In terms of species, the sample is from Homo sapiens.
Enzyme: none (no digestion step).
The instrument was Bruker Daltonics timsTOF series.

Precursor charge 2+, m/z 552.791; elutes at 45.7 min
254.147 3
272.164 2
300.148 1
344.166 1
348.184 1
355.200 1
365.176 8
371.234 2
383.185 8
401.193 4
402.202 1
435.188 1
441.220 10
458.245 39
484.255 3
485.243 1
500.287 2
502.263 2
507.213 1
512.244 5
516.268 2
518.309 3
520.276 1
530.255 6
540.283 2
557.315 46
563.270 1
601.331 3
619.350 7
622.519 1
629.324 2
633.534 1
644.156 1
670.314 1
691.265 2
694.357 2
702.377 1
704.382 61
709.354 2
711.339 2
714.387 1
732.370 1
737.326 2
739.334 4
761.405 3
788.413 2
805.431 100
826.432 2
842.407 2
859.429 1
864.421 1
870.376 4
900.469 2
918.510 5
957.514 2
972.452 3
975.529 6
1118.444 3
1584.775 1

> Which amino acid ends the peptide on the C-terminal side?
Tryptophan (W)

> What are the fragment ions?
y3+ +PRW 458.245
y4+ +V 557.315
y5+ +F 704.382
y6+ +T 805.431
y7+ +I 918.510
y8+ +G 975.529
b3+ +EGI 300.148
b4+ +T 401.193
b8+ 900.469
y2-NH3+ 344.166
y3-NH3+ 441.220
y4-NH3+ 540.283
y6-NH3+ 788.413
y8-H2O+ 957.514
b4-H2O+ 383.185
b5-H2O+ 530.255
b6-H2O+ 629.324
a3+ 272.164
internal TFV 348.184
internal FVPR 500.287
b4+ iso1 402.202

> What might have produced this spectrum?
EGITFVPRW
Posterior probability: 0.99